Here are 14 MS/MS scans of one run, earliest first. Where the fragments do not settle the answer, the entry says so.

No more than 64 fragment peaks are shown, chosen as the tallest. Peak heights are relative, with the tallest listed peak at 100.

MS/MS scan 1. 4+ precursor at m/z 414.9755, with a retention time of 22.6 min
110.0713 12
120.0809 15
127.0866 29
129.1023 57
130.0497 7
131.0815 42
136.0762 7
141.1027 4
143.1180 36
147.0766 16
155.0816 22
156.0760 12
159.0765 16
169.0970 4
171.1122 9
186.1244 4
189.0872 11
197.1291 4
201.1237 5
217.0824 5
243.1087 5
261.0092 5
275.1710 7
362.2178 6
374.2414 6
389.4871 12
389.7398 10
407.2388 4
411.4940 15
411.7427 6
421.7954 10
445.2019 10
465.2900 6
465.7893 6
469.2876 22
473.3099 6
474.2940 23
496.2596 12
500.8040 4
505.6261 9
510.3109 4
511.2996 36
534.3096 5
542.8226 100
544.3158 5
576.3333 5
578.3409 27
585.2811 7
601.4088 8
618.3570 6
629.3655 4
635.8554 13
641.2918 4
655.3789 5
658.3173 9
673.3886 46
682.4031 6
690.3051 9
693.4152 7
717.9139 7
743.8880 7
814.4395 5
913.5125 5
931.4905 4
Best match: AVSEGTKAVTKYTSSK, probability 0.90
Elemental formula: C71H121N19O26
Backbone bonds with an ion: 5 of 15
Order taken from the database: A1-V2, S3-E4, G5-A8, T10-K11, Y12-K16
Fragment ions: 585.2811 (y5+), 814.4395 (y7+), 913.5125 (y8+), 635.8554 (y12++), 743.8880 (y14++), 496.2596 (y14+++), 171.1122 (b2+), 129.1023 (y1-H2O+), 143.1180 (a2+), 136.0762 (immonium Y)

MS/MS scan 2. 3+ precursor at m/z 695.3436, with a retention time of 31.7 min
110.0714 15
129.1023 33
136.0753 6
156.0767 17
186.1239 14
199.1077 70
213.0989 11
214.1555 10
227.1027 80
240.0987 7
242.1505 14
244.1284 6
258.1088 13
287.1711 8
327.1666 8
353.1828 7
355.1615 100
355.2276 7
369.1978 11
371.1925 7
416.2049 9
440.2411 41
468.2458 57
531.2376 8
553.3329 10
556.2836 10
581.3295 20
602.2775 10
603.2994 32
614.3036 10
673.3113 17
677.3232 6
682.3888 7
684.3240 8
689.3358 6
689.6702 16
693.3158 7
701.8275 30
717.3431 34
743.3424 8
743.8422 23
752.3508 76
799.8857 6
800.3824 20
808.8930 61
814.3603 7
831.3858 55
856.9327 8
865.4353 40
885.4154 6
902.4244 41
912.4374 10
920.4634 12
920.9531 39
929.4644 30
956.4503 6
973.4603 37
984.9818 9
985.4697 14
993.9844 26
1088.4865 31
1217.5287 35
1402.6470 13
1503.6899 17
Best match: PEQLITGKEDAANNYARGH, probability 0.99
Elemental formula: C88H138N28O31
Backbone bonds with an ion: 18 of 18
Order taken from the database: none
Fragment ions: 156.0767 (y1+), 213.0989 (y2+), 369.1978 (y3+), 440.2411 (y4+), 603.2994 (y5+), 717.3431 (y6+), 831.3858 (y7+), 902.4244 (y8+), 973.4603 (y9+), 1088.4865 (y10+), 1217.5287 (y11+), 673.3113 (y12++), 1402.6470 (y13+), 701.8275 (y13++), 1503.6899 (y14+), 752.3508 (y14++), 808.8930 (y15++), 865.4353 (y16++), 929.4644 (y17++), 993.9844 (y18++), 227.1027 (b2+), 355.1615 (b3+), 468.2458 (b4+), 581.3295 (b5+), 556.2836 (b10++), 814.3603 (y7-NH3+), 693.3158 (y13-NH3++), 743.3424 (y14-H2O++), 743.8422 (y14-NH3++), 799.8857 (y15-H2O++), 800.3824 (y15-NH3++), 920.4634 (y17-H2O++), 920.9531 (y17-NH3++), 984.9818 (y18-H2O++), 985.4697 (y18-NH3++), 199.1077 (a2+), 327.1666 (a3+), 553.3329 (a5+), 689.3358 (p-H2O+++), 689.6702 (p-NH3+++), 186.1239 (internal GK), 214.1555 (internal QL-CO), 240.0987 (internal EQ-H2O), 242.1505 (internal QL), 258.1088 (internal EQ), 287.1711 (internal TGK), 353.1828 (internal EQL-H2O), 371.1925 (internal EQL), 110.0714 (immonium H), 136.0753 (immonium Y)

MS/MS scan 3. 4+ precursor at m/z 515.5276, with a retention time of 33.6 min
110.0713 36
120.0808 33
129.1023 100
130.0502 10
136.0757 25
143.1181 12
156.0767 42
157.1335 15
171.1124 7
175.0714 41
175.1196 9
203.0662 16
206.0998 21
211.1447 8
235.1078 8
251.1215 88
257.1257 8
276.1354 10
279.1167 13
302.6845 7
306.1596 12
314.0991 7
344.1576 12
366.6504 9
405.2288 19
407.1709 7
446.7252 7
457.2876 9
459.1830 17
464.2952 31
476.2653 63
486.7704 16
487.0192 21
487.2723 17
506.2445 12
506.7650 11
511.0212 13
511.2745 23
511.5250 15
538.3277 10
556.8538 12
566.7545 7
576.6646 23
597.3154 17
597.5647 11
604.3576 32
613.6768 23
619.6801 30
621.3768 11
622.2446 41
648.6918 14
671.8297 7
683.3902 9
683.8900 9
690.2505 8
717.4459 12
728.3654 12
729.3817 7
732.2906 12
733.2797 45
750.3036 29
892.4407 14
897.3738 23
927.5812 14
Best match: DSEDKDKEGKPLLKAVMR, probability 0.99
Elemental formula: C87H151N25O30S
Backbone bonds with an ion: 14 of 17
Order taken from the database: K5-D6, G9-K10, P11-L12
Fragment ions: 175.1196 (y1+), 306.1596 (y2+), 405.2288 (y3+), 476.2653 (y4+), 604.3576 (y5+), 302.6845 (y5++), 717.4459 (y6+), 927.5812 (y8+), 464.2952 (y8++), 556.8538 (y10++), 621.3768 (y11++), 457.2876 (y12+++), 538.3277 (y14+++), 576.6646 (y15+++), 619.6801 (y16+++), 648.6918 (y17+++), 486.7704 (y17++++), 203.0662 (b2+), 690.2505 (b6+), 566.7545 (b10++), 671.8297 (b12++), 728.3654 (b13++), 314.0991 (b3-H2O+), 279.1167 (b5-H2O++), 175.0714 (a2+), 511.0212 (p-H2O++++), 511.2745 (p-NH3++++), 487.0192 (y17++++ 13C), 487.2723 (y17++++ 13C2), 511.5250 (p-NH3++++ 13C)
Likely co-fragmented peptide: MFQYDSTH (2+), giving 156.0767 (y1+), 257.1257 (y2+), 344.1576 (y3+), 459.1830 (y4+), 622.2446 (y5+), 750.3036 (y6+), 897.3738 (y7+)

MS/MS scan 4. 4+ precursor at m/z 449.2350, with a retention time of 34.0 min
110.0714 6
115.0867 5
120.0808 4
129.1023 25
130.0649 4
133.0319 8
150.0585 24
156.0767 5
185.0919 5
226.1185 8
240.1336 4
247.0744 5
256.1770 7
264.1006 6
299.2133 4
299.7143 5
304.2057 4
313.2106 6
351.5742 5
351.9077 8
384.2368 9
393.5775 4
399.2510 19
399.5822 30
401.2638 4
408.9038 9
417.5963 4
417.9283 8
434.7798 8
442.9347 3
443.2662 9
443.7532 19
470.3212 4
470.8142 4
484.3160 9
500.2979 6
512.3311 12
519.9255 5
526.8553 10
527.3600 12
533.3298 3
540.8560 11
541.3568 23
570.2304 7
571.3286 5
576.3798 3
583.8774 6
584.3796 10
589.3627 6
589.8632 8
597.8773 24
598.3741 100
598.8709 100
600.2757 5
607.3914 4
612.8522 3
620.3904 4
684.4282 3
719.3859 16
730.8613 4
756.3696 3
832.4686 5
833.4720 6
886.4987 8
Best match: DPGWNPQIPEKKGKEA, probability 0.60
Fragment ions: 886.4987 (y8+), 443.7532 (y8++), 500.2979 (y9++), 612.8522 (y11++), 408.9038 (y11+++), 570.2304 (b5+), 185.0919 (a2+)
Likely co-fragmented peptide: RVQKLSRVINM (3+), giving 150.0585 (y1+), 256.1770 (b2+), 264.1006 (y2+), 384.2368 (b3+), 512.3311 (b4+), 719.3859 (y6+), 832.4686 (y7+)

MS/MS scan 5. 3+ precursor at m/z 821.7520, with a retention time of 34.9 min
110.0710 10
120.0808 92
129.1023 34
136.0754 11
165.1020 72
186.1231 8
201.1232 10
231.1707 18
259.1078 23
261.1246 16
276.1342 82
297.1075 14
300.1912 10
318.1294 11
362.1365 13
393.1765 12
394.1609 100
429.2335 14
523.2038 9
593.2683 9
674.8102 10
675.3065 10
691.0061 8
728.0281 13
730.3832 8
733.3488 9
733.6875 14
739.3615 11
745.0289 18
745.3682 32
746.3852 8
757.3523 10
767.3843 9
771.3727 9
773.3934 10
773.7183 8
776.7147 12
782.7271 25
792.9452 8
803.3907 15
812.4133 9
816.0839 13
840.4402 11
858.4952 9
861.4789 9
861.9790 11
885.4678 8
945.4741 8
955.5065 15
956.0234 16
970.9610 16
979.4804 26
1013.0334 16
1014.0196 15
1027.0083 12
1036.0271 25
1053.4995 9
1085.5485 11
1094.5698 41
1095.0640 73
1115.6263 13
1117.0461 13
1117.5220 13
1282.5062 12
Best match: FQYDSTHGKFHGTVKAENGKLV, probability 0.90
Elemental formula: C111H167N31O33
Backbone bonds with an ion: 8 of 21
Order taken from the database: F1-Q2, S5-T6, G8-H11, G12-V14, K15-K20, L21-V22
Fragment ions: 231.1707 (y2+), 858.4952 (y8+), 1115.6263 (y11+), 792.9452 (y15++), 861.4789 (y16++), 955.5065 (y18++), 1013.0334 (y19++), 1094.5698 (y20++), 276.1342 (b2+), 674.8102 (b11++), 803.3907 (b14++), 1117.0461 (b20++), 1085.5485 (y20-H2O++), 259.1078 (b2-NH3+), 816.0839 (p-NH3+++), 110.0710 (immonium H), 120.0808 (immonium F), 136.0754 (immonium Y), 675.3065 (b11++ 13C), 861.9790 (y16++ 13C), 1095.0640 (y20++ 13C)

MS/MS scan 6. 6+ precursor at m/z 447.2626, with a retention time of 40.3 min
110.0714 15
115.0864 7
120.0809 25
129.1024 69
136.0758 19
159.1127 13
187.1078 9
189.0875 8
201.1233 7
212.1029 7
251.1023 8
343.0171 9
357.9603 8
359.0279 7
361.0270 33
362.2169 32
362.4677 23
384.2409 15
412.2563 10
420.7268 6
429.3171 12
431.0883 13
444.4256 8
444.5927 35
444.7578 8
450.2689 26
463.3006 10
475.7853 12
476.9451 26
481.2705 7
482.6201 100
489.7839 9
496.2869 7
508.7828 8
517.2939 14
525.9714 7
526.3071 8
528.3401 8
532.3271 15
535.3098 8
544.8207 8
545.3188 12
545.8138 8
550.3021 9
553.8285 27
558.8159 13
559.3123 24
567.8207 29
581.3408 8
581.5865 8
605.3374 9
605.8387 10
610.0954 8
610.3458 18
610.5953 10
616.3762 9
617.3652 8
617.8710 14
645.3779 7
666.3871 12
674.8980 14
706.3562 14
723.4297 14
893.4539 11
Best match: KLDFLRPYTVPNKKGTRLGRYR, probability 0.90
Elemental formula: C122H200N38O30
Backbone bonds with an ion: 8 of 21
Order taken from the database: K1-L5, R6-Y8, G15-R22
Fragment ions: 489.7839 (y8++), 553.8285 (y9++), 617.8710 (y10++), 412.2563 (y10+++), 674.8980 (y11++), 450.2689 (y11+++), 723.4297 (y12++), 482.6201 (y12+++), 617.3652 (b5+), 517.2939 (b8++), 567.8207 (b9++), 481.2705 (y8-NH3++), 544.8207 (y9-H2O++), 545.3188 (y9-NH3++), 666.3871 (y11-NH3++), 508.7828 (b8-NH3++), 558.8159 (b9-H2O++), 559.3123 (b9-NH3++), 444.4256 (p-NH3^6), 201.1233 (internal TV), 212.1029 (internal PN), 120.0809 (immonium F), 136.0758 (immonium Y)

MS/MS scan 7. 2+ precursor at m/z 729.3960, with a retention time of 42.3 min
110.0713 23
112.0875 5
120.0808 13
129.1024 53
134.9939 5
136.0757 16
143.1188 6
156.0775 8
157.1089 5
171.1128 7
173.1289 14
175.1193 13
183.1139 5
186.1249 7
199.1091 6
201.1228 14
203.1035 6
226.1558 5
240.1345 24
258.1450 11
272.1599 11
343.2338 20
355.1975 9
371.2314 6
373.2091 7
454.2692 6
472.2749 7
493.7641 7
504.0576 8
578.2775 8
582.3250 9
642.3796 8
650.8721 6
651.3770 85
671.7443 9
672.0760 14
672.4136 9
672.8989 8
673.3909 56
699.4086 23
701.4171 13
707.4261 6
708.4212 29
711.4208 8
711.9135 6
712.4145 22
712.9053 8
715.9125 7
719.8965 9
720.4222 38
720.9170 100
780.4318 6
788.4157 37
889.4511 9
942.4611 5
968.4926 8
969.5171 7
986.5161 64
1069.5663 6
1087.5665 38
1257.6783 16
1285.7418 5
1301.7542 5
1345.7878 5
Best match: VTGITPTPLGEGKST, probability 0.99
Elemental formula: C63H108N16O23
Backbone bonds with an ion: 7 of 14
Order taken from the database: V1-T2, P8-L9, G10-T15
Fragment ions: 578.2775 (y6+), 788.4157 (y8+), 889.4511 (y9+), 986.5161 (y10+), 493.7641 (y10++), 1087.5665 (y11+), 1257.6783 (y13+), 201.1228 (b2+), 258.1450 (b3+), 371.2314 (b4+), 472.2749 (b5+), 968.4926 (y10-H2O+), 1069.5663 (y11-H2O+), 183.1139 (b2-H2O+), 240.1345 (b3-H2O+), 454.2692 (b5-H2O+), 173.1289 (a2+), 343.2338 (a4+), 272.1599 (internal TGI), 373.2091 (internal TGIT), 582.3250 (internal PLGEGK)

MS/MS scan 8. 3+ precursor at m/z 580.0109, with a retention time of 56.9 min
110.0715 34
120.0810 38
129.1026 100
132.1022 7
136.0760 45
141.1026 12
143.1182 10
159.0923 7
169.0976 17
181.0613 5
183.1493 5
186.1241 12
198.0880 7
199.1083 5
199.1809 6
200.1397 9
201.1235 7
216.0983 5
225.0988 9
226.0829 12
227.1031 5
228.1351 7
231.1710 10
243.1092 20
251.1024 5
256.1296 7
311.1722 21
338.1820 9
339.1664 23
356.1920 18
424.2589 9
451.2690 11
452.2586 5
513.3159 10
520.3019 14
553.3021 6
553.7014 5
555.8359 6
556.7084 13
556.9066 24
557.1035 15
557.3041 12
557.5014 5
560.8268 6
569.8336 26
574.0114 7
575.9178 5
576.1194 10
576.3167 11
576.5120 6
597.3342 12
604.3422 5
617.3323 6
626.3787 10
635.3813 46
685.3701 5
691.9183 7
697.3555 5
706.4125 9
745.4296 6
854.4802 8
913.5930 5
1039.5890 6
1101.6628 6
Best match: QNIIPASTGAAKAVGKVI, probability 0.90
Elemental formula: C77H136N22O23
Backbone bonds with an ion: 7 of 17
Order taken from the database: Q1-N2, P5-A6, S7-T8, G9-K16
Fragment ions: 132.1022 (y1+), 231.1710 (y2+), 913.5930 (y10+), 1101.6628 (y12+), 635.3813 (y14++), 691.9183 (y15++), 243.1092 (b2+), 356.1920 (b3+), 626.3787 (y14-H2O++), 225.0988 (b2-H2O+), 226.0829 (b2-NH3+), 338.1820 (b3-H2O+), 339.1664 (b3-NH3+), 451.2690 (b4-H2O+), 745.4296 (b16-H2O++), 574.0114 (p-H2O+++), 228.1351 (internal AVG), 256.1296 (internal PAS)

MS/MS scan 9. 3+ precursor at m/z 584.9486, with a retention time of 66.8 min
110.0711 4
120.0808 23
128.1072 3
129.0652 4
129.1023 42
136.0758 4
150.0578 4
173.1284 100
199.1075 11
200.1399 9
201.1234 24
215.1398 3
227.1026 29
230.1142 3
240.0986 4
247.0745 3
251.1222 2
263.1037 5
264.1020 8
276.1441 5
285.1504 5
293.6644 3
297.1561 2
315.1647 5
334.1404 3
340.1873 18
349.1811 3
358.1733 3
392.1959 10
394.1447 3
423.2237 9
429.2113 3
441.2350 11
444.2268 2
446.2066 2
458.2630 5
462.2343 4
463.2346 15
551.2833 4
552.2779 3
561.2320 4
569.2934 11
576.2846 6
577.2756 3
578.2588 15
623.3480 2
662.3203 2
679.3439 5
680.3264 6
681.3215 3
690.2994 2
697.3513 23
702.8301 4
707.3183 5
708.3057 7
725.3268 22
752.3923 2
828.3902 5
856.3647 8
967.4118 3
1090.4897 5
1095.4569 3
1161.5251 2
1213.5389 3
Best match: TVPELTQQMFDAKNM, probability 0.99
Elemental formula: C75H121N19O25S2
Backbone bonds with an ion: 9 of 14
Order taken from the database: T1-V2, P3-L5, T6-Q8
Fragment ions: 150.0578 (y1+), 264.1020 (y2+), 392.1959 (y3+), 463.2346 (y4+), 578.2588 (y5+), 725.3268 (y6+), 856.3647 (y7+), 1213.5389 (y10+), 201.1234 (b2+), 247.0745 (y2-NH3+), 446.2066 (y4-NH3+), 561.2320 (y5-NH3+), 707.3183 (y6-H2O+), 708.3057 (y6-NH3+), 967.4118 (y8-NH3+), 1095.4569 (y9-NH3+), 623.3480 (b6-H2O+), 752.3923 (b7-NH3+), 173.1284 (a2+), 199.1075 (internal PE-CO), 200.1399 (internal AK), 215.1398 (internal LT), 227.1026 (internal PE), 230.1142 (internal TQ), 263.1037 (internal FD), 315.1647 (internal DAK), 334.1404 (internal FDA), 340.1873 (internal PEL), 358.1733 (internal TQQ), 394.1447 (internal MFD), 429.2113 (internal DAKN), 441.2350 (internal PELT), 462.2343 (internal FDAK), 569.2934 (internal PELTQ), 697.3513 (internal PELTQQ), 120.0808 (immonium F)

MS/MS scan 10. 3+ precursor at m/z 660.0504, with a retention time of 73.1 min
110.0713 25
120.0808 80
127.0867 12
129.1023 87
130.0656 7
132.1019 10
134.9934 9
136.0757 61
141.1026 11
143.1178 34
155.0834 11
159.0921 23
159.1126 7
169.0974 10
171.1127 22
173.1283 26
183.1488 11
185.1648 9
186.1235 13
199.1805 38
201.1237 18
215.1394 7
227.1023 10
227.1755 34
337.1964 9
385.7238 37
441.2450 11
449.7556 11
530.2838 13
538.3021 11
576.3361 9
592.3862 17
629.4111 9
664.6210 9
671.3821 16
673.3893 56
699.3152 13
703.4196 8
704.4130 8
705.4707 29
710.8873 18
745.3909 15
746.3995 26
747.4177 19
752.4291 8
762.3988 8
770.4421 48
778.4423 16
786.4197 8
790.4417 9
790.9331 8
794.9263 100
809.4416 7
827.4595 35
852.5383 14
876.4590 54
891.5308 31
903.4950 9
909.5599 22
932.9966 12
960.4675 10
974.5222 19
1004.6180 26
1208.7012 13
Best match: GIEPPKGVLLFGPPGTGKTL, probability 0.99
Elemental formula: C93H152N22O25
Backbone bonds with an ion: 10 of 19
Order taken from the database: G1-I2, E3-V8, G15-G17, K18-T19
Fragment ions: 132.1019 (y1+), 576.3361 (y6+), 673.3893 (y7+), 337.1964 (y7++), 770.4421 (y8+), 385.7238 (y8++), 827.4595 (y9+), 974.5222 (y10+), 171.1127 (b2+), 778.4423 (b8+), 891.5308 (b9+), 1004.6180 (b10+), 1208.7012 (b12+), 809.4416 (b17++), 215.1394 (y2-H2O+), 201.1237 (y4-NH3++), 752.4291 (y8-H2O+), 143.1178 (a2+), 441.2450 (internal PGTGK), 538.3021 (internal PPGTGK), 120.0808 (immonium F)

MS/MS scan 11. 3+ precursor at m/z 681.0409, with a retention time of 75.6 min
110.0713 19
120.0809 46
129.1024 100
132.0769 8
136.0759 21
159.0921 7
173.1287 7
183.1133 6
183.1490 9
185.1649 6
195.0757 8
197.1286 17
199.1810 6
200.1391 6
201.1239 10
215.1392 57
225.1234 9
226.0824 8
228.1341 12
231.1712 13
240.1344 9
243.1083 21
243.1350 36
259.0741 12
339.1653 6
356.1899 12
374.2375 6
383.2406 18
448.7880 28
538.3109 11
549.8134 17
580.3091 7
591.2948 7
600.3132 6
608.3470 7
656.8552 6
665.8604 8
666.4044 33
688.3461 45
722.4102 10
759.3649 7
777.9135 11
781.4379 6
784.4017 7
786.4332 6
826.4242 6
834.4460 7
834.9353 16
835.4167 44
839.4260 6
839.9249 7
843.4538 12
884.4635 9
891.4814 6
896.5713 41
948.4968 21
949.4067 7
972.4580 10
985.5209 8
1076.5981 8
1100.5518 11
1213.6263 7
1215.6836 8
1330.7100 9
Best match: ELINQLDGFDPRGNIKVL, probability 0.90
Elemental formula: C91H149N25O28
Backbone bonds with an ion: 8 of 17
Order taken from the database: E1-L2, G8-D10, P11-K16, V17-L18
Fragment ions: 231.1712 (y2+), 896.5713 (y8+), 448.7880 (y8++), 1215.6836 (y11+), 608.3470 (y11++), 1330.7100 (y12+), 665.8604 (y12++), 722.4102 (y13++), 786.4332 (y14++), 843.4538 (y15++), 243.1350 (b2+), 826.4242 (b7+), 656.8552 (y12-H2O++), 777.9135 (y14-NH3++), 834.4460 (y15-H2O++), 834.9353 (y15-NH3++), 891.4814 (y16-NH3++), 225.1234 (b2-H2O+), 580.3091 (b5-H2O+), 215.1392 (a2+), 538.3109 (internal PRGNI), 666.4044 (internal PRGNIK), 120.0809 (immonium F)
Likely co-fragmented peptide: QM(+15.99)VTTDFQKIFPMGDRL (3+), giving 591.2948 (y5+), 688.3461 (y6+), 835.4167 (y7+), 948.4968 (y8+), 1076.5981 (y9+)

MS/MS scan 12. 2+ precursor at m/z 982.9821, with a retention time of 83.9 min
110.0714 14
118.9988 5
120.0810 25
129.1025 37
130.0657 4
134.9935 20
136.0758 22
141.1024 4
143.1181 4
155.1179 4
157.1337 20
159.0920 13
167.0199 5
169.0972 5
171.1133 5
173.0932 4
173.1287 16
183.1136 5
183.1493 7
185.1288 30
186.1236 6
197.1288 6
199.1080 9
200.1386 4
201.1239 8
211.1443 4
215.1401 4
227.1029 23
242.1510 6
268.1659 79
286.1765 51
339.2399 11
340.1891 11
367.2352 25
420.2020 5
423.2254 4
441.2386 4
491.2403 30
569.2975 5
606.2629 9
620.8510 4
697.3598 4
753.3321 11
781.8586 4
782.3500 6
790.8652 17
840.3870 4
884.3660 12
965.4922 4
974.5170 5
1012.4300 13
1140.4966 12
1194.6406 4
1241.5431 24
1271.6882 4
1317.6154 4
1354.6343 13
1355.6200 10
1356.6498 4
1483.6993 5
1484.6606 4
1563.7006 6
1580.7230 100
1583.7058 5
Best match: ALTVPELTQQMFDARNM, probability 0.99
Elemental formula: C84H137N23O27S2
Backbone bonds with an ion: 12 of 16
Order taken from the database: A1-L2, P5-E6, R15-M17
Fragment ions: 420.2020 (y3+), 491.2403 (y4+), 606.2629 (y5+), 753.3321 (y6+), 884.3660 (y7+), 1012.4300 (y8+), 1140.4966 (y9+), 1241.5431 (y10+), 1354.6343 (y11+), 1580.7230 (y13+), 790.8652 (y13++), 840.3870 (y14++), 185.1288 (b2+), 286.1765 (b3+), 1563.7006 (y13-NH3+), 781.8586 (y13-H2O++), 782.3500 (y13-NH3++), 268.1659 (b3-H2O+), 367.2352 (b4-H2O+), 157.1337 (a2+), 173.1287 (internal TV-CO), 183.1136 (internal TV-H2O), 197.1288 (internal VP), 199.1080 (internal PE-CO), 201.1239 (internal TV), 215.1401 (internal LT), 227.1029 (internal PE), 340.1891 (internal PEL), 441.2386 (internal PELT), 569.2975 (internal PELTQ), 120.0810 (immonium F)

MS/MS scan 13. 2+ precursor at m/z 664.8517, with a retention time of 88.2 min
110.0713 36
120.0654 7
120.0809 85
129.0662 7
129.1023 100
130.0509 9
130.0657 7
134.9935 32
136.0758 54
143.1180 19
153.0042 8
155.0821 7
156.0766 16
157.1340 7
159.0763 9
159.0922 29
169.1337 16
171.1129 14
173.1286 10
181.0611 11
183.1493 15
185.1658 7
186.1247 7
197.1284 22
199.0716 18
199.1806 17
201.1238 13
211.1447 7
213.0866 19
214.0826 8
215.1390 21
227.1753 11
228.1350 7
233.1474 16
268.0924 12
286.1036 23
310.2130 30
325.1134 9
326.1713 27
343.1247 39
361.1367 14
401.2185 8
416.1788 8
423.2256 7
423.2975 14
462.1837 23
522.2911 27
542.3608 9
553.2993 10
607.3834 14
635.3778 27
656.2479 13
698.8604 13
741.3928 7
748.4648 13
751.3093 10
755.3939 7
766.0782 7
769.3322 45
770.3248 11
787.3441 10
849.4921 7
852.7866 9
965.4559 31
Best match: (+42.01)-SSSGTPDLPVLLT, probability 0.99
Elemental formula: C58H97N13O22
Backbone bonds with an ion: 6 of 12
Order taken from the database: S2-G4, P6-L8, P9-L11
Fragment ions: 120.0654 (y1+), 233.1474 (y2+), 542.3608 (y5+), 130.0509 (b1+), 361.1367 (b4+), 462.1837 (b5+), 787.3441 (b8+), 215.1390 (y2-H2O+), 849.4921 (y8-H2O+), 199.0716 (b2-H2O+), 286.1036 (b3-H2O+), 343.1247 (b4-H2O+), 656.2479 (b7-H2O+), 769.3322 (b8-H2O+), 965.4559 (b10-H2O+), 310.2130 (internal LPV), 326.1713 (internal PDL), 423.2256 (internal PDLP), 423.2975 (internal LPVL), 522.2911 (internal PDLPV), 635.3778 (internal PDLPVL)

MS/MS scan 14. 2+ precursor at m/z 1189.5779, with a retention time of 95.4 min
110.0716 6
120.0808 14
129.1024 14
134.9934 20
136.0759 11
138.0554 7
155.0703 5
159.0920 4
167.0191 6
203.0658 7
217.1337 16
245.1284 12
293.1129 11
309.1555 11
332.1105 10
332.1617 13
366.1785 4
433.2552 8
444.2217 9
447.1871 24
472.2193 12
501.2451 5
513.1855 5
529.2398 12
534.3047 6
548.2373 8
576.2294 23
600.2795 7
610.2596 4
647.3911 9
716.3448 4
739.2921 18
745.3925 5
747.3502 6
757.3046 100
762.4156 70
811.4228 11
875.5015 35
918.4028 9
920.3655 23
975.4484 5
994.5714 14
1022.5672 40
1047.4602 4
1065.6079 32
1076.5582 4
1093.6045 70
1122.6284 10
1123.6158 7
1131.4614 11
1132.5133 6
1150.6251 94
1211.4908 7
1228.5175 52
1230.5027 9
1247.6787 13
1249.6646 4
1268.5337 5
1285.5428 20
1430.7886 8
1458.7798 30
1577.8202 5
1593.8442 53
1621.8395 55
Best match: RYLTLDIFAGPPNYPFSDEY, probability 0.90
Elemental formula: C113H156N24O33
Backbone bonds with an ion: 12 of 19
Order taken from the database: R1-L3, P12-N13, P15-F16, S17-Y20
Fragment ions: 513.1855 (y4+), 757.3046 (y6+), 920.3655 (y7+), 1131.4614 (y9+), 1228.5175 (y10+), 1285.5428 (y11+), 433.2552 (b3+), 534.3047 (b4+), 647.3911 (b5+), 762.4156 (b6+), 875.5015 (b7+), 1022.5672 (b8+), 1093.6045 (b9+), 1150.6251 (b10+), 1247.6787 (b11+), 1458.7798 (b13+), 1621.8395 (b14+), 811.4228 (b14++), 293.1129 (y2-H2O+), 739.2921 (y6-H2O+), 1211.4908 (y10-NH3+), 745.3925 (b6-NH3+), 994.5714 (a8+), 1065.6079 (a9+), 1122.6284 (a10+), 1430.7886 (a13+), 1593.8442 (a14+), 203.0658 (internal SD), 217.1337 (internal PF-CO), 245.1284 (internal PF), 309.1555 (internal PPN), 332.1105 (internal SDE), 332.1617 (internal PFS), 366.1785 (internal GPPN), 447.1871 (internal PFSD), 472.2193 (internal PPNY), 576.2294 (internal PFSDE), 716.3448 (internal PPNYPF), 120.0808 (immonium F), 136.0759 (immonium Y)

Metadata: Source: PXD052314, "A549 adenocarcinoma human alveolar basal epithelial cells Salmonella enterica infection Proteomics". Organisms in this study: Escherichia coli and Homo sapiens. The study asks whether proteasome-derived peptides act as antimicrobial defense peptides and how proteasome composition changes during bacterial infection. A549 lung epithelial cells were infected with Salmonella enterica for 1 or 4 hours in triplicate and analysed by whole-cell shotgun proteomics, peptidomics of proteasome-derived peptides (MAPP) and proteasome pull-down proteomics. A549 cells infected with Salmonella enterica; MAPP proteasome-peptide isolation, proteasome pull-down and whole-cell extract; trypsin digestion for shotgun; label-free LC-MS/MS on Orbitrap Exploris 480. Sample conditions: strain: A549; material: cells. The peptides went into the measurement without being digested by a protease. Instrument: Orbitrap Exploris 480, HCD.